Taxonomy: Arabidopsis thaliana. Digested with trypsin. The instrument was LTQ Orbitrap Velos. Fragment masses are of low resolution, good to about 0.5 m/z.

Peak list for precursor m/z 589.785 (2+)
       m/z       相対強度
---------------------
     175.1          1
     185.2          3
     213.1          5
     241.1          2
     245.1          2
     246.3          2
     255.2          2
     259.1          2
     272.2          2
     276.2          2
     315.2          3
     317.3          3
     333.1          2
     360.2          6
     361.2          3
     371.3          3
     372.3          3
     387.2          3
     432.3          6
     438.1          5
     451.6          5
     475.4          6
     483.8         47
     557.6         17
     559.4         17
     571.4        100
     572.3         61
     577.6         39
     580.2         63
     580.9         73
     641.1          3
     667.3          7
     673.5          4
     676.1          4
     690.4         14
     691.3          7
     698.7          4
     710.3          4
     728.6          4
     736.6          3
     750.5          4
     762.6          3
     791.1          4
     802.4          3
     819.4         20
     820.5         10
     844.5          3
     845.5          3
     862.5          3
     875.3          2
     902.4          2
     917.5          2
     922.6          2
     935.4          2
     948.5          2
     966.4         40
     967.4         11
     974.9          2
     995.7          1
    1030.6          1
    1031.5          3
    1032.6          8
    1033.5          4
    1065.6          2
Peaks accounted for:
| m/z | ion |
|---|---|
| 185.2 | a2 |
| 213.1 | b2 |
| 317.3 | y3 |
| 360.2 | b3 |
| 432.3 | y4 |
| 483.8 | y8++ |
| 580.9 | precursor-H2O++ |
| 690.4 | y6 |
| 691.3 | y6 isotope |
| 802.4 | y7-NH3 |
| 819.4 | y7 |
| 820.5 | y7 isotope |
| 844.5 | b7-H2O |
| 862.5 | b7 |
| 966.4 | y8 |
| 967.4 | y8 isotope |
| 1032.6 | b9 |
| 1033.5 | b9 isotope |
First choice: IVM(ox)EEEDAVK, probability 99%
PTMs: oxidation on M3 | Chemical formula: C49H83N11O20S | Calculated mass: 1177.5537 Da | Intensity explained: 39% | Bond coverage: 6 of 9 | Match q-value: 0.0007 | Residues whose order the peaks leave open: I1-V2, A8-V9